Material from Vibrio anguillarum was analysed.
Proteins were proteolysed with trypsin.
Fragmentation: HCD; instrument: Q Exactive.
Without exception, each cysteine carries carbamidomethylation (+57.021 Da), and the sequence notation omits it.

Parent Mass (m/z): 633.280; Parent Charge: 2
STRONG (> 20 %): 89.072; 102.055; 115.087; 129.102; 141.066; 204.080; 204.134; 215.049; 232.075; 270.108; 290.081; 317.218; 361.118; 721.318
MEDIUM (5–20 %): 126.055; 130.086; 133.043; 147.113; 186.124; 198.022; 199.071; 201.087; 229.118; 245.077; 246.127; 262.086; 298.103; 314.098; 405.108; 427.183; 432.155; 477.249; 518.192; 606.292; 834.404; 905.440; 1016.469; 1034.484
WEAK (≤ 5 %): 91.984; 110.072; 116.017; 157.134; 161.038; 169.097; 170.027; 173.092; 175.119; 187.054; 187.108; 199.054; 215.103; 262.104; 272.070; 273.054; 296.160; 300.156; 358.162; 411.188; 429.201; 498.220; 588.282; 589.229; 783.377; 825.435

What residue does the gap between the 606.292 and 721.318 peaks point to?
A gap of 115.026 fits aspartate (D), residue mass 115.027.

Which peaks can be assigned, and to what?
mz,ion
232.075,b2
361.118,b3
204.134,y2
204.080,a2
102.055,imm. E
290.081,int. CE
129.102,y1-H2O
721.318,y6
317.218,y3
133.043,imm. C(cam)
905.440,y8
477.249,y4
834.404,y7
405.108,int. DEC
606.292,y5
147.113,y1
1034.484,y9
245.077,int. DE
262.086,int. CE-CO
186.124,y2-H2O
432.155,b4
130.086,y1-NH3
201.087,int. EA
229.118,int. LD
1016.469,y9-H2O
518.192,int. LDEC
588.282,y5-H2O
358.162,int. LDE
272.070,int. CE-H2O
187.108,y2-NH3
429.201,int. EALD
173.092,int. EA-CO
300.156,int. ALD

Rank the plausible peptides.
ACEALDECIGK - 0.99

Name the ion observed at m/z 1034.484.
The peak at m/z 1034.484 is assigned to y9, which represents the last 9 residues (EALDECIGK), charge 1+.